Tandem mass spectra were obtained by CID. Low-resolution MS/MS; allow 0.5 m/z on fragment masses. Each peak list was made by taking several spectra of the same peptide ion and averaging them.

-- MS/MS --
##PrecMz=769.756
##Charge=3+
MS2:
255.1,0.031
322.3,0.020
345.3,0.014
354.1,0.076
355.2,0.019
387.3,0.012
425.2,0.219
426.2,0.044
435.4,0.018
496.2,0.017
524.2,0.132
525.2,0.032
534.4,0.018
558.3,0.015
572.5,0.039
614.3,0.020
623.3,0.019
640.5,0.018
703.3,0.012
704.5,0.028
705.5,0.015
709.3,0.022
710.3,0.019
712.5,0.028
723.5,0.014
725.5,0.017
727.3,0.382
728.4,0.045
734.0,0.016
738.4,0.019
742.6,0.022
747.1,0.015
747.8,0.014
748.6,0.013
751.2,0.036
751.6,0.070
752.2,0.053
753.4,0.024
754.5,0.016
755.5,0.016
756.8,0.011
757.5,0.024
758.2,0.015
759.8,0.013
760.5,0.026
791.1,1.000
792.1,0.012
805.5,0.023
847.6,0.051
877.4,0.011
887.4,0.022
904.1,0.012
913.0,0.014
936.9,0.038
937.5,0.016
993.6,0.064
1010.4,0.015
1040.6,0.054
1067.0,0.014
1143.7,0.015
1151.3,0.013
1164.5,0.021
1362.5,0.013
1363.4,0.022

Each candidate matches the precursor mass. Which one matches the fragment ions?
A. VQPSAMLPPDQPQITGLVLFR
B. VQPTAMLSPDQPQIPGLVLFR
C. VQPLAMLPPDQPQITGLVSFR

Candidate A.

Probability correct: 99%
What each peak is:
| m/z | ion |
|---|---|
| 322.3 | y2 |
| 704.5 | y6 |
| 805.5 | y7 |
| 524.2 | y9^2 |
| 572.5 | y10^2 |
| 742.6 | y13^2 |
| 791.1 | y14^2 |
| 847.6 | y15^2 |
| 1040.6 | y19^2 |
| 614.3 | b6 |
| 727.3 | b7 |
| 1164.5 | b11 |
| 752.2 | b14^2 |
| 887.4 | b17^2 |
| 993.6 | b19^2 |
| 709.3 | b7-H2O |
| 705.5 | y6 M+1 |
| 728.4 | b7 M+1 |